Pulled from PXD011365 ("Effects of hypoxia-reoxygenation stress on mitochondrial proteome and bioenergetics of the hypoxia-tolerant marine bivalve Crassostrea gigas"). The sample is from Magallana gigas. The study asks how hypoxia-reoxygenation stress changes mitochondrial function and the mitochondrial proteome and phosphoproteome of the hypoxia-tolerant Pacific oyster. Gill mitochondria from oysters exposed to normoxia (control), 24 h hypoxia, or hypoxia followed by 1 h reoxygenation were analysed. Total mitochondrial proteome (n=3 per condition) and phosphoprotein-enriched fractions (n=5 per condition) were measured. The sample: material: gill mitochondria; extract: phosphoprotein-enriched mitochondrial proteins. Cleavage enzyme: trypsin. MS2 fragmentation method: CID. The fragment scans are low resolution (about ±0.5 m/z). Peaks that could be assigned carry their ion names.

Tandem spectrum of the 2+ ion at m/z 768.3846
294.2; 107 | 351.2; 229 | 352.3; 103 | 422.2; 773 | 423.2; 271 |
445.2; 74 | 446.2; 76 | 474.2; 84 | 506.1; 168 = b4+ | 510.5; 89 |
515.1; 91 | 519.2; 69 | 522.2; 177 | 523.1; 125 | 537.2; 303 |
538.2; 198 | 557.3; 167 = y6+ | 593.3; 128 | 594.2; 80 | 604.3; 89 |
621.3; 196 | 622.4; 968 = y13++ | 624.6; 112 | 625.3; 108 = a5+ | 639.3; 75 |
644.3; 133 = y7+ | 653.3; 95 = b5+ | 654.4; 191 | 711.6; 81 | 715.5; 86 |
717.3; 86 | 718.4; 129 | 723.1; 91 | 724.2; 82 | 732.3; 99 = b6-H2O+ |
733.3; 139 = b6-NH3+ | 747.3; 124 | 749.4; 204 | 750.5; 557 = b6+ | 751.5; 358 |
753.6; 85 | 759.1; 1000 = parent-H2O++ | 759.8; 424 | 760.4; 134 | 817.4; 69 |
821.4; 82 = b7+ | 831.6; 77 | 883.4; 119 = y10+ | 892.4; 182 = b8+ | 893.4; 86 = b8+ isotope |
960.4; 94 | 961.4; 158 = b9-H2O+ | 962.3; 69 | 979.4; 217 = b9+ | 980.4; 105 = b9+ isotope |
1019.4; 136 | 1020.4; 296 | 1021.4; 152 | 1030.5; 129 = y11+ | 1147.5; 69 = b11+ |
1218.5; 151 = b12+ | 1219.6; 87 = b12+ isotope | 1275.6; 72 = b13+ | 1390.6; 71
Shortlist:
* YEGRFPAASPAAGNK	secure
Chemical formula: C68H102N20O21
Precursor error: +1.2 ppm
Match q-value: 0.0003